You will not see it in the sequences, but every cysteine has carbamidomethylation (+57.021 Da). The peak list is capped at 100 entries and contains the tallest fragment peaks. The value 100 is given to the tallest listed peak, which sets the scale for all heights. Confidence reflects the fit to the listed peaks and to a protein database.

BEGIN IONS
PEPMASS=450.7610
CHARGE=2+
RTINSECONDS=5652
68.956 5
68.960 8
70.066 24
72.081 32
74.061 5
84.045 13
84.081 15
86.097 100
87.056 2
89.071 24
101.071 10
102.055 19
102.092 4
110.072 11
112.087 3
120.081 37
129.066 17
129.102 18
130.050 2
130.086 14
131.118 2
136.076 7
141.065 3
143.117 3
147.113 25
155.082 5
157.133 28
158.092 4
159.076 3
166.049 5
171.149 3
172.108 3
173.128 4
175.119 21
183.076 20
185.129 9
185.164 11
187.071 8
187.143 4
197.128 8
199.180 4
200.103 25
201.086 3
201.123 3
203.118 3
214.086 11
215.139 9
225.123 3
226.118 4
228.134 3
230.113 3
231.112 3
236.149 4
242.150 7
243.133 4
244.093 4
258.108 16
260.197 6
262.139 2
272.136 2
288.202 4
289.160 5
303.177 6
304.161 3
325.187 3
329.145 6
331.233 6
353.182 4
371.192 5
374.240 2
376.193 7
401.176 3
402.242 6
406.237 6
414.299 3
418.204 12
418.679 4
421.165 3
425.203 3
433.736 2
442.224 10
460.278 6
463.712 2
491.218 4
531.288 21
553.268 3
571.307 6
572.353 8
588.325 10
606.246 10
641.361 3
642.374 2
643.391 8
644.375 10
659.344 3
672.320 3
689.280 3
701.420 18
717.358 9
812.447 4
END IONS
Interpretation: AQLQEAIK
Certainty: confident
Next best: none found
Mods: none | Elemental formula: C39H69N11O13 | Precursor mass error: -0.2 ppm | Matched intensity: 37% | Cleavages seen: 5 of 7 | Protein match: Histidine--tRNA ligase (hars, E9QI36) | Position in protein: 5-12 | Taxon: Danio rerio | Neutral mass: 899.507 Da | Residues the ladder does not order: A1-Q2, L3-Q4
Peaks accounted for: y1 +K at 147.113; y2 +I at 260.197; y3 +A at 331.233; y4 +E at 460.278; y6 +LQ at 701.420; b2 +AQ at 200.103; y1-H2O at 129.102; y1-NH3 at 130.086; y5-NH3 at 571.307; y7-NH3 at 812.447; y7-H2O²⁺ at 406.237; b2-NH3 at 183.076; b5-NH3 at 553.268; a2 at 172.108; int LQE-H2O at 353.182; int LQE at 371.192; immonium E-H2O at 84.045; immonium K-NH3 at 84.081; immonium L/I at 86.097; immonium Q at 101.071; immonium E at 102.055
Likely also present: AGEAGLVGAR (2+, m/z 450.75): b2 at 129.066; y1 at 175.119; b3 at 258.108; y3 at 303.177; b4 at 329.145; y4 at 402.242; y6 at 572.353; y7 at 643.391

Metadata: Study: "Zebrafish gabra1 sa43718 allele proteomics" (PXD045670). Sample origin: Danio rerio. TCA precipitation, PreOmics iST tryptic digestion, C18 nanoLC (180 min gradient), Q Exactive Plus DDA top10 positive mode, label-free spectral counts. Experimental condition: material: whole brain homogenate. Digestion enzyme: trypsin.